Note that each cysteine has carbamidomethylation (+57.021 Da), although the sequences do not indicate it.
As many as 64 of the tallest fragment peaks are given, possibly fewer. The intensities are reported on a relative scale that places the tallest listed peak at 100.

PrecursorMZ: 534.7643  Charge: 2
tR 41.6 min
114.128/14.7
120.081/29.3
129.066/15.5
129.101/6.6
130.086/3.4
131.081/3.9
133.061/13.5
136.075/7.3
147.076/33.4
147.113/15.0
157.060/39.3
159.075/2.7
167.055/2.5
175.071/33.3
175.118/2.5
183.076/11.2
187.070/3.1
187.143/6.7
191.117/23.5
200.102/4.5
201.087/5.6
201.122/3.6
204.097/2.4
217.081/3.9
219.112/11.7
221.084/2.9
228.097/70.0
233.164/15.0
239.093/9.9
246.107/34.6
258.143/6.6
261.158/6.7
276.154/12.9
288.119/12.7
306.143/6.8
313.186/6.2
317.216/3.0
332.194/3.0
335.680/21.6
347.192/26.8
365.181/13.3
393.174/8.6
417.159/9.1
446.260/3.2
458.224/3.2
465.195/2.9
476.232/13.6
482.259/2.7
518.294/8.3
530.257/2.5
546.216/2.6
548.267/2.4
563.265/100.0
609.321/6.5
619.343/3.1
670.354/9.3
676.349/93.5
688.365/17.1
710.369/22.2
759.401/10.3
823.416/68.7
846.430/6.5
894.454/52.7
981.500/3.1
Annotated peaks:
147.113  y1
276.154  y2
347.192  y3
476.232  y4
563.265  y5
676.349  y6
823.416  y7
894.454  y8
175.071  b2
246.107  b3
393.174  b4
129.101  y1-18
130.086  y1-17
258.143  y2-18
458.224  y4-18
157.060  b2-18
228.097  b3-18
147.076  a2
365.181  a4
131.081  internal SA-28
159.075  internal SA
183.076  internal EA-18
191.117  internal AF-28
201.087  internal EA
201.122  internal IS
217.081  internal SE
219.112  internal AF
233.164  internal FI-28
261.158  internal FI
288.119  internal SEA
306.143  internal SAF
332.194  internal AFI
417.159  internal SEAE
120.081  imm. F
Interpretation: SSAFISEAEK
Probability: 0.99
Mods: none
Elemental formula: C46H73N11O18
Share of listed intensity explained: 78%
From protein: Fer-1-like protein 6 (FER1L6, Q2WGJ9)
Residues: 640-649
Protein's organism: Homo sapiens
Measured neutral mass: 1067.514 Da
Likely also present: SGTLTYEAVK [z=2] - y3 317.216, y4 446.260, y5 609.321, y6 710.369

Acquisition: Source organism: Homo sapiens. The sample: material: bronchoalveolar lavage fluid; extract: large extracellular vesicles; clinical group: lung cancer. Digestion of the proteins employed trypsin. Spectra from Orbitrap Fusion Lumos.